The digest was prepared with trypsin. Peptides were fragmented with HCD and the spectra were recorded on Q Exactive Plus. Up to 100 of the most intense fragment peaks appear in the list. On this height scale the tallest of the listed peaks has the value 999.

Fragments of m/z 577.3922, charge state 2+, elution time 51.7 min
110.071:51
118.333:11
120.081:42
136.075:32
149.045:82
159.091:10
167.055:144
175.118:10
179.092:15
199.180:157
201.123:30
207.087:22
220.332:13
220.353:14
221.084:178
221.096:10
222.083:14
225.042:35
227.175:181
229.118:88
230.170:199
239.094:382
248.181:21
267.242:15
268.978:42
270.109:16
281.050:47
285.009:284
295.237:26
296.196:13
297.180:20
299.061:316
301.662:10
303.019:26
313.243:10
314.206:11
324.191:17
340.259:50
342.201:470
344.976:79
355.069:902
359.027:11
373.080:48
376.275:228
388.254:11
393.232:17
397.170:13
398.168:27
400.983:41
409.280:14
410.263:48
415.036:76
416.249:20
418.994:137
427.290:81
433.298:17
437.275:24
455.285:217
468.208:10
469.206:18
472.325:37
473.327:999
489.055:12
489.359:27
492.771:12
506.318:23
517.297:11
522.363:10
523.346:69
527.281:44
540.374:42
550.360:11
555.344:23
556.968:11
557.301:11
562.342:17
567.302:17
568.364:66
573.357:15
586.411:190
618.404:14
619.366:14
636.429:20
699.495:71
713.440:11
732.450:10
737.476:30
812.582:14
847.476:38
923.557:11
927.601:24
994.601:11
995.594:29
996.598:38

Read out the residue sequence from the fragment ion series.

Given a precursor m/z of 577.3922 and a charge of 2+, the neutral mass equals 1152.770 Da.

Reading the y ions from the C-terminus, with water plus a proton (19.018) as the start:
y1 376.275: +357.257 = K(+229.16)
y2 473.327: +97.052 = P
y3 586.411: +113.084 = L/I
y4 699.495: +113.084 = L/I
y5 812.582: +113.087 = L/I
y6 927.601: +115.019 = D
Interval from the last y ion to the full peptide (MH+): 226.18 = perhaps L/I + L/I

b ladder from the N-terminus, baseline proton = 1.007:
b2 227.175: +226.168 = perhaps L/I + L/I
b3 342.201: +115.026 = D
b4 455.285: +113.084 = L/I
b5 568.364: +113.079 = L/I
Last b ion to MH+ minus water: 567.40 = an open gap

So far the sequence reads <226.168>DLLLPK[TMT6plex], with masses in place of the unread parts. Any L could be I.

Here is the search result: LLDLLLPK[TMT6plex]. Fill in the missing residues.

LL accounts for the 226.168 gap (calc. 226.168).
Peptide mass: 1152.768 Da (calculated).

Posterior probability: 99%
Peak annotations: 473.327 y2 | 342.201 b3 | 376.275 y1 | 455.285 b4 | 230.170 cleaved tag | 586.411 y3 | 227.175 b2 | 199.180 a2 | 427.290 a4 | 699.495 y4 | 568.364 b5 | 340.259 int(LLL) | 540.374 a5 | 927.601 y6 | 437.275 b4-H2O | 324.191 b3-H2O | 812.582 y5 | 550.360 b5-H2O | 314.206 a3